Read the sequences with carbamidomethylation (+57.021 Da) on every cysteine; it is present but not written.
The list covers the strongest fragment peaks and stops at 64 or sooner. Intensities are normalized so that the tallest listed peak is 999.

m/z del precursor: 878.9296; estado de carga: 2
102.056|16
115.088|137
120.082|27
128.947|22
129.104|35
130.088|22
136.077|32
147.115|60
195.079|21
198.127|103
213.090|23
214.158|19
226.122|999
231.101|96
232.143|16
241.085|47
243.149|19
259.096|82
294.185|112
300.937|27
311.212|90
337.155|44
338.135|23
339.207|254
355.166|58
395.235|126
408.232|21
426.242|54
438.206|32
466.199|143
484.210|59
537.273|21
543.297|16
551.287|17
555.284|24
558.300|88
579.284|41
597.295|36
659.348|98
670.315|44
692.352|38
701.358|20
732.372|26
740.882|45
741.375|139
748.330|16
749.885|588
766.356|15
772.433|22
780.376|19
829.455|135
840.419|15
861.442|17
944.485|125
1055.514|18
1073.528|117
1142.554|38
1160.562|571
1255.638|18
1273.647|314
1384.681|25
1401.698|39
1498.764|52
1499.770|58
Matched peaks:
mz,ion
147.115,y1 +K
294.185,y2 +F
395.235,y3 +T
558.300,y4 +Y
659.348,y5 +T
772.433,y6 +L
829.455,y7 +G
944.485,y8 +D
1073.528,y9 +E
537.273,y9(2+)
1160.562,y10 +S
1273.647,y11 +I
1401.698,y12 +Q
701.358,y12(2+)
1498.764,y13 +P
749.885,y13(2+)
259.096,b2 +EE
484.210,b4 +PQ
597.295,b5 +I
129.104,y1-H2O
130.088,y1-NH3
1055.514,y9-H2O
1142.554,y10-H2O
1255.638,y11-H2O
1384.681,y12-NH3
692.352,y12-H2O(2+)
740.882,y13-H2O(2+)
741.375,y13-NH3(2+)
241.085,b2-H2O
338.135,b3-H2O
466.199,b4-H2O
579.284,b5-H2O
102.056,a1
231.101,a2
198.127,internal-PQ-CO
226.122,internal-PQ
337.155,internal-EPQ-H2O
339.207,internal-PQI
355.166,internal-EPQ
426.242,internal-PQIS
555.284,internal-PQISE
670.315,internal-PQISED
120.082,immonium F
136.077,immonium Y
1499.770,y13 iso1
Assignment: EEPQISEDGLTYTFK (secure, 99%)
Modified residues: none; Intensity explained: 90%; Bonds covered: 13 of 14; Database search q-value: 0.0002

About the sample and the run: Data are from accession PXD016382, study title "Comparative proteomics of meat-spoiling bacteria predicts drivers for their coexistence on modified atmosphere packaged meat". Experimental condition: material: bacterial cells; medium: meat simulation medium; time: exponential growth phase. Peptides were generated by digestion with trypsin. Acquisition: HCD on Q Exactive HF-X.